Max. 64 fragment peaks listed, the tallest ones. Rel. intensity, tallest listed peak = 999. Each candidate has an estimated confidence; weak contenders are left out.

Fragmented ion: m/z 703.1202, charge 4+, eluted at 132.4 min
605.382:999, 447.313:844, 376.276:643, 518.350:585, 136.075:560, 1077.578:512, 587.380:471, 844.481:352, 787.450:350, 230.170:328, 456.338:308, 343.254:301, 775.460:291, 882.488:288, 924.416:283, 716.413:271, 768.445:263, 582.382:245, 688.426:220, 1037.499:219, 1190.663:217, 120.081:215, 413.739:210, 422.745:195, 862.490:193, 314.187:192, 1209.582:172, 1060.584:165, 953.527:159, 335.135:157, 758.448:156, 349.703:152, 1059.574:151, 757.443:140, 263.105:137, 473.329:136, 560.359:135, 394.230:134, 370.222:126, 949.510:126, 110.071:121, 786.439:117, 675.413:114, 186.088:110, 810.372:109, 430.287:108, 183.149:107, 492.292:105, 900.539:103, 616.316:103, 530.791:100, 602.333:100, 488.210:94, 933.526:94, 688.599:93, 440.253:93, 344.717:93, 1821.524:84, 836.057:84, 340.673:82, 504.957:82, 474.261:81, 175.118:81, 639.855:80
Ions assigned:
ion	m/z
y1	376.276
y2	447.313
y3	518.350
y4	605.382
y5	768.445
y6	882.488
y7	953.527
b1	343.254
b2	456.338
b3	587.380
b4	688.426
b5	775.460
b6	862.490
b7	933.526
b9	1077.578
b10	1190.663
y2-NH3	430.287
b5-H2O	757.443
b6-H2O	844.481
b9-H2O	1059.574
internal GQ	186.088
internal YGN	335.135
F immonium	120.081
Y immonium	136.075
whole tag	230.170
b9-H2O M+1	1060.584
Rank 1: [TMT6plex]-IIMTSSASGIYGNFGQANYSAAK[TMT6plex] (confidence 0.99)
Elemental formula: C119[13C]8H199N29[15N]2O38S
Monoisotopic mass: 2808.4522 Da
Protein: Hydroxysteroid 17-beta dehydrogenase 4 (HSD17B4, A0ABI7YI61)
Observed mass: 2808.452 Da
Order not fixed by the main ion series: S8-G9, Y11-Q16

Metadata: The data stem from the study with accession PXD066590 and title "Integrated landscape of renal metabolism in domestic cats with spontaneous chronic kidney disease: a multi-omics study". Sample from Felis catus. Recorded for this sample: material: kidney medulla. Proteins were digested with trypsin. Measured on Orbitrap Fusion Lumos.